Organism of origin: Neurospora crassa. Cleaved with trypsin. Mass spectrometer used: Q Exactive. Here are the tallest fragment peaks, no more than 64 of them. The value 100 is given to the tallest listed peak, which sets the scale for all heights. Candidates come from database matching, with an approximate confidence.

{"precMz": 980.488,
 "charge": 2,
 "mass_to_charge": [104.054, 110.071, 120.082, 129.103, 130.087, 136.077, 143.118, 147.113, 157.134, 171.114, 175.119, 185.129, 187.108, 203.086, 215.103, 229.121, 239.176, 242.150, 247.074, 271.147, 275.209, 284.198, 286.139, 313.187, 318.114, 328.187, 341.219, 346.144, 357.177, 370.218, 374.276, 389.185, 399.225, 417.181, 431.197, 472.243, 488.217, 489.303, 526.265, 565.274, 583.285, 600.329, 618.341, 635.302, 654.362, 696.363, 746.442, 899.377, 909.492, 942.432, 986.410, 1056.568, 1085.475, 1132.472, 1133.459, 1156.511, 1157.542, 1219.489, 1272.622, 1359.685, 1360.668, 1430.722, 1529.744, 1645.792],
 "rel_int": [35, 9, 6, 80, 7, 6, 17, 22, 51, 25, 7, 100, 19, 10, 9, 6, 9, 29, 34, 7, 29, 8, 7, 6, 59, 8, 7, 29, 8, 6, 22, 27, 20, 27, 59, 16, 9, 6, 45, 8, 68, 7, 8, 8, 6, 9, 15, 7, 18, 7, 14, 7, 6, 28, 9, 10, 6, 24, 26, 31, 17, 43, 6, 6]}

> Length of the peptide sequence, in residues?
It contains 17 residues.

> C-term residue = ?
Lysine (K)

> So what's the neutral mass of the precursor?
1958.961 Da, i.e. (m/z − 1.00728) × 2.

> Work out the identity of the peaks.
mz,ion
104.054,imm(M)
120.082,imm(F)
129.103,y1-H2O
130.087,y1-NH3
136.077,imm(Y)
143.118,VA-CO internal
147.113,y1
157.134,a2
171.114,VA internal
185.129,b2
187.108,DV-CO internal
203.086,AM internal
215.103,DV internal
247.074,MD internal
275.209,y2
286.139,DVA internal
318.114,AMD internal
346.144,MDV internal
374.276,y3
417.181,AMDV internal
431.197,b4
472.243,KEDV internal
489.303,y4
583.285,b6-H2O
600.329,y5-H2O
618.341,y5
746.442,y6
909.492,y7
1056.568,y8
1359.685,y11
1430.722,y12

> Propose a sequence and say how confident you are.
1. IAMDVASSEFYKEDVKK, 0.99

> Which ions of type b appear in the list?
b2 and b4.

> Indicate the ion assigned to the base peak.
The ion b2 gives the peak at m/z 185.129; it corresponds to the first 2 residues (IA), charge 1+.

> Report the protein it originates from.
Enolase (emp-7, Q7RV85), residues 243 to 259.

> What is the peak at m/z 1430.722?
m/z 1430.722 represents y12, namely the last 12 residues (ASSEFYKEDVKK), charge 1+.